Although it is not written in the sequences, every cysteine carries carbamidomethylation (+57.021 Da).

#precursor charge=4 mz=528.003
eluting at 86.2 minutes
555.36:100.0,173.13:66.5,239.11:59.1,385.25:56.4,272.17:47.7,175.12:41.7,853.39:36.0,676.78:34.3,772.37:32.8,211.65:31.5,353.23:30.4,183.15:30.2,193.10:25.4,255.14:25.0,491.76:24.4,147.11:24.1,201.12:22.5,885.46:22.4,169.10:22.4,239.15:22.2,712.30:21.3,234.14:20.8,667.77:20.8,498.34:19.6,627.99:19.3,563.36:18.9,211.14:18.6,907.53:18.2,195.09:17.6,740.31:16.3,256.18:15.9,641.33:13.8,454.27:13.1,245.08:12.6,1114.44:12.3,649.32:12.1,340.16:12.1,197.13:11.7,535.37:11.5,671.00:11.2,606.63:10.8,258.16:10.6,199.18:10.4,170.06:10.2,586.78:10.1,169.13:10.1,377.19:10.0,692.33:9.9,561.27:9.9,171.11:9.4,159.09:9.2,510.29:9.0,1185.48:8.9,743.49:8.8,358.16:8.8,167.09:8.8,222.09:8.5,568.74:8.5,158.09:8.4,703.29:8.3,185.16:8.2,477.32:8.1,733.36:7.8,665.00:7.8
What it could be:
1. THTMEGNLHDTDAMGIIPR [99%]
PTMs: none
Elemental formula: C87H141N27O30S2
Theoretical neutral mass: 2107.9779 Da
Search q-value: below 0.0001
Protein match: Kinesin-like protein (KIF5B, A0A671WMP3)
Organism: Sparus aurata
Order taken from the database: T1-H2, M4-D10, T11-D12
Peaks accounted for:
ion	m/z
y1	175.12
y2	272.17
y3	385.25
y4	498.34
y5	555.36
b2	239.11
b3	340.16
b10 2+	568.74
b12 2+	676.78
b13 2+	712.30
y1-NH3	158.09
y2-NH3	255.14
b12-H2O 2+	667.77
b13-H2O 2+	703.29

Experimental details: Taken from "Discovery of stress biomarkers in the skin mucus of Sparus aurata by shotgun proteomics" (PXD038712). Material from Sparus aurata was analysed. Conditions of this sample: material: skin mucus; treatment: hypoxia. Enzyme: trypsin. The peptides were measured on Q Exactive.